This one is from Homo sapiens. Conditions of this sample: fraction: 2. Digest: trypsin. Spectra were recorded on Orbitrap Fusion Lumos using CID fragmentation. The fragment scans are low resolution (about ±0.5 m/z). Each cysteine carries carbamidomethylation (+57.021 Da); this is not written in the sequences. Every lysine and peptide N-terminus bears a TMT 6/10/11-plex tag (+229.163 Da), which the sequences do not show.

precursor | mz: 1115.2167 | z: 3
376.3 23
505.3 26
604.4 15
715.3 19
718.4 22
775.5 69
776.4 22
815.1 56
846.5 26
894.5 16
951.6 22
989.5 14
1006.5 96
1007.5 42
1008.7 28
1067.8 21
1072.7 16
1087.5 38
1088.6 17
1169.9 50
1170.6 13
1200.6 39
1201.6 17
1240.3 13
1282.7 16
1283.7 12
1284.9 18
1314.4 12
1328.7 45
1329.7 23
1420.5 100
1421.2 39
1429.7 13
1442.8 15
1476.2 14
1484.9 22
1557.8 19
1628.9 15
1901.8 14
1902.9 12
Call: LENEGDSLLQTQACLCYICAGNVEK - secure, 99%
PTMs: only the fixed ones | Bonds covered: 16 of 24 | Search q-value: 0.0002 | Source protein: Protein transport protein Sec31A (SEC31A, O94979) | Protein positions: 676-700 | Residues whose order the peaks leave open: L1-E4, G5-L8, C14-L15, Y17-I18
Peak identities:
376.3 23 y1
505.3 26 y2
604.4 15 y3
715.3 19 b4
718.4 22 y4
775.5 69 y5
776.4 22 y5 isotope
815.1 56 b13++
846.5 26 y6
894.5 16 none
951.6 22 b15++
989.5 14 y7-NH3
1006.5 96 y7
1007.5 42 y7 isotope
1008.7 28 none
1067.8 21 none
1072.7 16 y16++
1087.5 38 b8
1088.6 17 b8 isotope
1169.9 50 b18++
1170.6 13 none
1200.6 39 b9
1201.6 17 b9 isotope
1240.3 13 none
1282.7 16 y9
1283.7 12 y9 isotope
1284.9 18 b20++
1314.4 12 none
1328.7 45 b10
1329.7 23 b10 isotope
1420.5 100 b23++
1421.2 39 none
1429.7 13 b11
1442.8 15 y10
1476.2 14 b24-H2O++ or b24-NH3++
1484.9 22 b24++
1557.8 19 b12
1628.9 15 b13
1901.8 14 b15
1902.9 12 b15 isotope